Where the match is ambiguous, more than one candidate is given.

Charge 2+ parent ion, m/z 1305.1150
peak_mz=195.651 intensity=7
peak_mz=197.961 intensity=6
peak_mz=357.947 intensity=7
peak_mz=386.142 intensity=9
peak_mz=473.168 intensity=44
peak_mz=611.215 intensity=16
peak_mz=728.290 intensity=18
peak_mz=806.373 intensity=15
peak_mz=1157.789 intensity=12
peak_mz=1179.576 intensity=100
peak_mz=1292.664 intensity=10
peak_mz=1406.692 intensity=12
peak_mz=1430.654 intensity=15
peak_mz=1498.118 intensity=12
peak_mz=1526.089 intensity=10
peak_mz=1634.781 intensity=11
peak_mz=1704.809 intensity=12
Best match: C(pyrocam)ELSSSVQTDINLPYLTMDASGPK 40%
Observed mass: 2608.215 Da
Explained peaks:
peak_mz=195.651 intensity=7 id=?
peak_mz=197.961 intensity=6 id=?
peak_mz=357.947 intensity=7 id=?
peak_mz=386.142 intensity=9 id=b_3
peak_mz=473.168 intensity=44 id=b_4
peak_mz=611.215 intensity=16 id=?
peak_mz=728.290 intensity=18 id=b_7-H2O
peak_mz=806.373 intensity=15 id=y_8
peak_mz=1157.789 intensity=12 id=?
peak_mz=1179.576 intensity=100 id=y_11
peak_mz=1292.664 intensity=10 id=y_12
peak_mz=1406.692 intensity=12 id=y_13
peak_mz=1430.654 intensity=15 id=b_13
peak_mz=1498.118 intensity=12 id=?
peak_mz=1526.089 intensity=10 id=?
peak_mz=1634.781 intensity=11 id=y_15
peak_mz=1704.809 intensity=12 id=?

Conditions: Taxonomy: Mus musculus. Experimental condition: strain: CT26; tumor type: colorectal cancer; extract: membrane-enriched fraction. The digesting enzyme was trypsin. Instrument = Q Exactive; fragmentation = HCD.